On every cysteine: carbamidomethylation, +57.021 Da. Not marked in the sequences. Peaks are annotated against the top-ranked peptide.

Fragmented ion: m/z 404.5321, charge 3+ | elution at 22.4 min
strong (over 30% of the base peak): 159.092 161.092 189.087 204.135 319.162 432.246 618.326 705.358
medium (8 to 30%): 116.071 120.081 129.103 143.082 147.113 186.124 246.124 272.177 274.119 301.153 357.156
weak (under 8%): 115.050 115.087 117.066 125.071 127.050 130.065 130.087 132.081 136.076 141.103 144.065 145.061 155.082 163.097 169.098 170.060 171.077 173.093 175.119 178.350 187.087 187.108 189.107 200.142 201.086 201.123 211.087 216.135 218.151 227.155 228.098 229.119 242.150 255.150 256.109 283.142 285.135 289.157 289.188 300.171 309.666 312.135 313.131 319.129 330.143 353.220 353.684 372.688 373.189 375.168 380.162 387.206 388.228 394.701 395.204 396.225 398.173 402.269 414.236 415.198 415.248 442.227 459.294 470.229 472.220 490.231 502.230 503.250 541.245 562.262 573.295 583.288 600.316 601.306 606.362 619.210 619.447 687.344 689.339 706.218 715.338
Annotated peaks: 175.12 y1; 289.16 y2; 388.23 y3; 503.25 y4; 186.12 b2; 300.17 b3; 562.26 b5; 169.10 b2-NH3; 283.14 b3-NH3; 272.18 a3; 120.08 immonium F
ID: KGNFDFDVNR - 90%
PTMs: none | Chemical formula: C53H78N16O17 | Calculated monoisotopic mass: 1210.5731 Da | Intensity explained: 7% | Backbone bonds with an ion: 7 of 9 | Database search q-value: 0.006 | Protein: (thale cress) hypothetical protein (At3g60810, A0A384LPW6) | Protein's organism: Arabidopsis thaliana | Residues whose order the peaks leave open: K1-G2, F4-D5
Likely interfering peptide: TSWLDGK, charge 2, m/z 403.71; its peaks: 147.11 y1; 189.09 b2; 204.14 y2; 319.16 y3; 375.17 b3; 432.25 y4; 618.33 y5; 705.36 y6

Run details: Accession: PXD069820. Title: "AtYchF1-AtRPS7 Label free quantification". Sample source (organism): Arabidopsis thaliana. Experimental condition: material: whole seedlings; time: 11 days old. Digestion: trypsin. The fragmentation method was HCD, and the measurements were made on Orbitrap Fusion Lumos.